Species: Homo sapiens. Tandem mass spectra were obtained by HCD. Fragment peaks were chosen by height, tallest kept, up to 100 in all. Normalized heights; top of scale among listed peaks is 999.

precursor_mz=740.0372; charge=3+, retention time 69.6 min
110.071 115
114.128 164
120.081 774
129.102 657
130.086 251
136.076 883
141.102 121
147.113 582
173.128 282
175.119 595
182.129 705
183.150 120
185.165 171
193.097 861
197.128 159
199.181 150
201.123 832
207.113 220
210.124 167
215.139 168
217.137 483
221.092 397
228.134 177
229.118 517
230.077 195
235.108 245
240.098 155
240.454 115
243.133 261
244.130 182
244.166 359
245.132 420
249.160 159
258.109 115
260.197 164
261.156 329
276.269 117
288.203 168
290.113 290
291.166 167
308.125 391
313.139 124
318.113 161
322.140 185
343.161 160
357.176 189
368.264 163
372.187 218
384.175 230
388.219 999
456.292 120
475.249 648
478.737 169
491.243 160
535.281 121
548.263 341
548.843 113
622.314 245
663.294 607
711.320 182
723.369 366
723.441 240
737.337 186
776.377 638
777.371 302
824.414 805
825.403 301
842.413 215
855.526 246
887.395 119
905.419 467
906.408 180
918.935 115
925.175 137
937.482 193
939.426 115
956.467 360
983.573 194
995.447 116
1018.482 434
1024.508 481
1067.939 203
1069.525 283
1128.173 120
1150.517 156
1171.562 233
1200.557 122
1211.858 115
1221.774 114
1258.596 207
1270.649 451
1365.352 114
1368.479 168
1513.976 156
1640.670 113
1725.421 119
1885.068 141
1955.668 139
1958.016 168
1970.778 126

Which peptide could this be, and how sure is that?
VEQEKLDNLMLELDGTENK [0.99]

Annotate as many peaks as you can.
129.102 = y1-H2O | 130.086 = y1-NH3 | 147.113 = y1 | 201.123 = a2 | 229.118 = b2 | 244.130 = y2-NH3 | 261.156 = y2 | 343.161 = internal LDN | 357.176 = b3 | 372.187 = y3-H2O | 478.737 = b8++ | 491.243 = y4 | 535.281 = b9++ | 548.263 = y5 | 663.294 = y6 | 776.377 = y7 | 824.414 = b7-H2O | 825.403 = b7-NH3 | 905.419 = y8 | 956.467 = b8